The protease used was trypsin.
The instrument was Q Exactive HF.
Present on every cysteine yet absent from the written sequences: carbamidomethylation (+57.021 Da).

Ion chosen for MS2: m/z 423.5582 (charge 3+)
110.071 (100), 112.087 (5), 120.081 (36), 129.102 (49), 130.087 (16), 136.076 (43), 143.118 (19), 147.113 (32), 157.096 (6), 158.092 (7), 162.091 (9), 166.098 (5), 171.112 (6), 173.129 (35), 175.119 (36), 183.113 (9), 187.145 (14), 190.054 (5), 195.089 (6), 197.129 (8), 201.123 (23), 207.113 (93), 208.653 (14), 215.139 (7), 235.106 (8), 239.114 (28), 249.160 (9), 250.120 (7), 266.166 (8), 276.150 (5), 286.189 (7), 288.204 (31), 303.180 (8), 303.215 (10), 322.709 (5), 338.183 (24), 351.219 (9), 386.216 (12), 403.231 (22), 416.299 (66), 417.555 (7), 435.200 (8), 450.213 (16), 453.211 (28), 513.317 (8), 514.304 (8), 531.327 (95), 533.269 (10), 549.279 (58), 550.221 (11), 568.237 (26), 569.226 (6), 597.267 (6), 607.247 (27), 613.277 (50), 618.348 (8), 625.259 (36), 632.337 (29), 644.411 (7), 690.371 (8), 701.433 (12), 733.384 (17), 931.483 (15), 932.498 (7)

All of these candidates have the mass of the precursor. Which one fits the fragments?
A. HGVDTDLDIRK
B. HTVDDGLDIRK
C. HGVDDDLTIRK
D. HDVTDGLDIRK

Answer: B

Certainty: 0.99
Fragment assignments: 110.07 immonium H, 531.33 y4, 416.30 y3, 129.10 y1-H2O, 625.26 b6, 173.13 int TV-CO, 147.11 y1, 239.11 b2, 453.21 b4, 607.25 b6-H2O, 568.24 b5, 338.18 b3, 201.12 int TV, 143.12 int GL-CO, 130.09 y1-NH3, 931.48 y8, 208.65 y3++, 701.43 y6, 550.22 b5-H2O, 303.22 y2, 351.22 y6++, 183.11 int TV-H2O, 266.17 y4++, 435.20 b4-H2O, 513.32 y4-H2O, 514.30 y4-NH3, 644.41 y5, 286.19 y2-NH3, 417.56 precursor-H2O+++, 171.11 int GL, 597.27 a6, 322.71 y5++, 112.09 immonium R-NH3